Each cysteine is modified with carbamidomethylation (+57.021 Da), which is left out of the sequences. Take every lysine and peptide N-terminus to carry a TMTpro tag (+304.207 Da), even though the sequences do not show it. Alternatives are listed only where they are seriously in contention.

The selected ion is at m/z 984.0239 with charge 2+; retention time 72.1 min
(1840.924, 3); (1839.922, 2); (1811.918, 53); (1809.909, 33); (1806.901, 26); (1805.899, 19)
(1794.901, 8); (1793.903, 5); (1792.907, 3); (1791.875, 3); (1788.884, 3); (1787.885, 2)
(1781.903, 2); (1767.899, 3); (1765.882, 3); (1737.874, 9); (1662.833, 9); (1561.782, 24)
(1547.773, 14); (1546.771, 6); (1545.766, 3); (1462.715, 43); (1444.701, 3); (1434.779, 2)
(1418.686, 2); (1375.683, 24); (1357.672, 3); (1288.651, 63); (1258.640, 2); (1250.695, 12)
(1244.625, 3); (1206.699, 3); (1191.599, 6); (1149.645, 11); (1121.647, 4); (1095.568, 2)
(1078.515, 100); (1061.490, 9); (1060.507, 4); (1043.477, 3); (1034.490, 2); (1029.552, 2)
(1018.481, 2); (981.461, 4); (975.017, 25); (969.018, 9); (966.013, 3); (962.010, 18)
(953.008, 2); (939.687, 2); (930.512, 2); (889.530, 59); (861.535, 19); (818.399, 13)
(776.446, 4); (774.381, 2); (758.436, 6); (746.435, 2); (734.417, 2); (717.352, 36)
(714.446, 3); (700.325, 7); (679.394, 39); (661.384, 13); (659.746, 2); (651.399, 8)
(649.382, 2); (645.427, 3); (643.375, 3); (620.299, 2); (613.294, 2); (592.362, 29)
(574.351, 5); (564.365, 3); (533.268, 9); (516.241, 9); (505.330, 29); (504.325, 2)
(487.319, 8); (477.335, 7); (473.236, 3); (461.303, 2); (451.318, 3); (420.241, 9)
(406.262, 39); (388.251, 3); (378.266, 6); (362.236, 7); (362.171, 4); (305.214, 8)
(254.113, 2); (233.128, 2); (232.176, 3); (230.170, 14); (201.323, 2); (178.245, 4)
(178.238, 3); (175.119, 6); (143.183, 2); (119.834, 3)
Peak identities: 1078.515 = y10 | 1288.651 = y12 | 889.530 = b6 | 1462.715 = y14 | 406.262 = b1 | 679.394 = b4 | 717.352 = y7 | 592.362 = b3 | 505.330 = b2 | 975.017 = precursor-H2O 2+ | 1561.782 = y15 | 1375.683 = y13 | 861.535 = a6 | 661.384 = b4-H2O | 818.399 = y8 | 1250.695 = b9 | 1149.645 = b8 | 533.268 = y5 | 1061.490 = y10-NH3 | 516.241 = y5-NH3 | 305.214 = cleaved tag | 651.399 = a4 | 487.319 = b2-H2O | 700.325 = y7-NH3 | 477.335 = a2 | 758.436 = b5-H2O | 1191.599 = y11 | 378.266 = a1 | 175.119 = y1 | 574.351 = b3-H2O | 981.461 = y9 | 776.446 = b5 | 1121.647 = a8 | 362.171 = internal PYT | 1060.507 = y10-H2O | 1357.672 = y13-H2O | 564.365 = a3 | 1444.701 = y14-H2O | 1434.779 = b11 | 620.299 = y6
Likeliest peptide: TVSSPIPYTPSPSSSR
Probability: 99%
Elemental formula: C80[13C]7H140N20[15N]2O29; Theoretical neutral mass: 1966.0332 Da; Share of listed intensity explained: 67%; Bonds covered: 12 of 15; Taxon: Homo sapiens; Neutral mass: 1966.033 Da

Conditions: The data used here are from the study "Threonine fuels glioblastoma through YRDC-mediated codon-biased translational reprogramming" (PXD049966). Origin (species): Homo sapiens. The sample: strain: GSC456; material: glioblastoma stem cells; health: glioblastoma; fraction: 04. Enzyme: trypsin. Instrument and fragmentation method: Orbitrap Fusion Lumos, HCD.